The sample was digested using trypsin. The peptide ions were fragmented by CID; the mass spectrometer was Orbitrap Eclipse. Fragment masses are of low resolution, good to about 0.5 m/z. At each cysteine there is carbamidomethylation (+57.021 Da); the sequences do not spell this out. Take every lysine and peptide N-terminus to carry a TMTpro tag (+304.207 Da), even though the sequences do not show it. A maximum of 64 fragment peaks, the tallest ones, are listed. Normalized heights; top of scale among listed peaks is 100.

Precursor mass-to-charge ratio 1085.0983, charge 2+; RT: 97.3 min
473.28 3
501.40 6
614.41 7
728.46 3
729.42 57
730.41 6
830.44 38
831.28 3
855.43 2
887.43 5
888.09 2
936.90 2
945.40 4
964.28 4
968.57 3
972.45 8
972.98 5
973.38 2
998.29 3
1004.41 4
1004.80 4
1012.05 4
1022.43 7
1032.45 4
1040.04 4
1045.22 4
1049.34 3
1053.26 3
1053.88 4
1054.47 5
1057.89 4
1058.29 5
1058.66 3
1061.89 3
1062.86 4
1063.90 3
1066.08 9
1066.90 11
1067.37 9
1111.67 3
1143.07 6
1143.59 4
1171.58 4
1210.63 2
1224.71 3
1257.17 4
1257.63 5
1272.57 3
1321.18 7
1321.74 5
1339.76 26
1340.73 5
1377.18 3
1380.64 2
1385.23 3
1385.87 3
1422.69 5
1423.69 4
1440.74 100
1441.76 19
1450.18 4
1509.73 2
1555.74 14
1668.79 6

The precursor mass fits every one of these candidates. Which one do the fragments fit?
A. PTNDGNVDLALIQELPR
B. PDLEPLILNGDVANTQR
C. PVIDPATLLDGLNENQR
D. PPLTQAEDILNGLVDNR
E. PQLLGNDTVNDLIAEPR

Answer C: PVIDPATLLDGLNENQR. Count of matched b and y ions: 1 for A, 0 for B, 17 for C, 2 for D and 1 for E.

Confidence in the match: high
Ion assignments:
ion	m/z
y7	830.44
y8	945.40
y10	1171.58
y11	1272.57
y13	1440.74
y14	1555.74
y15	1668.79
b2	501.40
b3	614.41
b4	729.42
b8	1111.67
b9	1224.71
b10	1339.76
b12	1509.73
y13-H2O	1422.69
b10-H2O	1321.74
b4 iso1	730.41
y7 iso1	831.28
b10 iso1	1340.73
y13 iso1	1441.76